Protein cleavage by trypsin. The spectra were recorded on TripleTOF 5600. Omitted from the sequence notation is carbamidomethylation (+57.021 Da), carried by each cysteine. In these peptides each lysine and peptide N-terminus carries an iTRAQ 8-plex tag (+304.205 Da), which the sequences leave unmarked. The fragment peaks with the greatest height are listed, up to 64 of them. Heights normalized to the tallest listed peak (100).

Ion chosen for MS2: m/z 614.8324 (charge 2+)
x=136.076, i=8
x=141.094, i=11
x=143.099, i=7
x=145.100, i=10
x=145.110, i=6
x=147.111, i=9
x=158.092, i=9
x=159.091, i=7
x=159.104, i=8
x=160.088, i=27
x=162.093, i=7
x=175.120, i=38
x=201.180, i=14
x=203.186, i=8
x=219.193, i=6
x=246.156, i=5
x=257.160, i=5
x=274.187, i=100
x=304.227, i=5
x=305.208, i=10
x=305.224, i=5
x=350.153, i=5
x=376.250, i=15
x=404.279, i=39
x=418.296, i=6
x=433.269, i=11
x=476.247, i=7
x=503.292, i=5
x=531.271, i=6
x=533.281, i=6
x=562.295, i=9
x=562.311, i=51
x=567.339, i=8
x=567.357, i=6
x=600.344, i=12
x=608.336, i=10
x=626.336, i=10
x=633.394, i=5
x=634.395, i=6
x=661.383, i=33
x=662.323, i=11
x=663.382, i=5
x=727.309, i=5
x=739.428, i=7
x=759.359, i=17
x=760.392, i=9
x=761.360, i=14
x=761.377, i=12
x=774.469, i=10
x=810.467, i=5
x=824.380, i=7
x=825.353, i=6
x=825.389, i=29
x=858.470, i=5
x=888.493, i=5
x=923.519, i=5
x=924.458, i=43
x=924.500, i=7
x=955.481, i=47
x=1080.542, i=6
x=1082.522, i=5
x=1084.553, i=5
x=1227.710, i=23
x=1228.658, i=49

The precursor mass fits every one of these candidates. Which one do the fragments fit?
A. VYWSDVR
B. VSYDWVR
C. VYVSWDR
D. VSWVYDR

A fits best.

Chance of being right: 0.99
Peak annotations: {"136.076": "immonium Y", "158.092": "y1-NH3", "159.091": "immonium W", "175.120": "y1", "257.160": "y2-NH3", "274.187": "y2", "404.279": "b1", "476.247": "y4", "567.339": "b2", "662.323": "y5", "825.389": "y6", "955.481": "b5", "1228.658": "parent"}